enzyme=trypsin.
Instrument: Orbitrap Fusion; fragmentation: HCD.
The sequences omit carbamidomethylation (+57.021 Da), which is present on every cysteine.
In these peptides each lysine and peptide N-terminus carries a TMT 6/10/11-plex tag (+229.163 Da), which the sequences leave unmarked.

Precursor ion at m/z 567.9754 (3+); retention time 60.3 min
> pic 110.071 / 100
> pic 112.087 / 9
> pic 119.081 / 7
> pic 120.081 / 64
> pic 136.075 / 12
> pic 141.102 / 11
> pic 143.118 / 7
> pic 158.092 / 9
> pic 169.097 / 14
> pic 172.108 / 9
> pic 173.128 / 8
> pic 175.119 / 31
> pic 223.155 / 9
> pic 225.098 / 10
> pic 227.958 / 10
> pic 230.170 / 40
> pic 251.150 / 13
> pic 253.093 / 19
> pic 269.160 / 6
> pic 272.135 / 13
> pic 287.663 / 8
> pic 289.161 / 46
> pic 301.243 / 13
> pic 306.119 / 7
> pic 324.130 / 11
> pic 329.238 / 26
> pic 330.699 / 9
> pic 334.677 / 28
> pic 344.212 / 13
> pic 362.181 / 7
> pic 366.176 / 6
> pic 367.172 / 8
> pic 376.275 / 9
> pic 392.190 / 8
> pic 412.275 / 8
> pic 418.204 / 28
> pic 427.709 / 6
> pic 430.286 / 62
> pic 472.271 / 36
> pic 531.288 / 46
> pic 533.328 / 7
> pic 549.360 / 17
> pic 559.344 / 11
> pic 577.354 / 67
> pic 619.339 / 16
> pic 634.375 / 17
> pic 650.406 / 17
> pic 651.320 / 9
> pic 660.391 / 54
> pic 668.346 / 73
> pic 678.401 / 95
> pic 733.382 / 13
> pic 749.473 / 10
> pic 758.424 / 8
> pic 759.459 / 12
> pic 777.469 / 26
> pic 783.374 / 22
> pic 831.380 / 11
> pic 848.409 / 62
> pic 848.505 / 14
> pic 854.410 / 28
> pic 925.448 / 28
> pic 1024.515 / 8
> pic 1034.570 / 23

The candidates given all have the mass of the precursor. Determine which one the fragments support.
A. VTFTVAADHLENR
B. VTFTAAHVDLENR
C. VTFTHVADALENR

Answer: A (VTFTVAADHLENR). Matched b and y ions by option: 19 for A, 9 for B and 9 for C.

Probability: 99%
Peak annotations: immonium H at 110.071, immonium R-NH3 at 112.087, immonium F at 120.081, y1-NH3 at 158.092, y1 at 175.119, int(HL-CO) at 223.155, int(DH-CO) at 225.098, whole tag at 230.170, int(HL) at 251.150, int(DH) at 253.093, y2-NH3 at 272.135, y2 at 289.161, a1 at 301.243, int(ADH) at 324.130, b1 at 329.238, y5^2 at 334.677, int(DHL) at 366.176, y6^2 at 392.190, b2-H2O at 412.275, y3 at 418.204, y7^2 at 427.709, b2 at 430.286, y4 at 531.288, a3 at 549.360, b3-H2O at 559.344, b3 at 577.354, a4 at 650.406, y5-NH3 at 651.320, b4-H2O at 660.391, y5 at 668.346, b4 at 678.401, a5 at 749.473, b5-H2O at 759.459, b5 at 777.469, y6 at 783.374, b6 at 848.505, y7 at 854.410, y8 at 925.448, y9 at 1024.515, b8 at 1034.570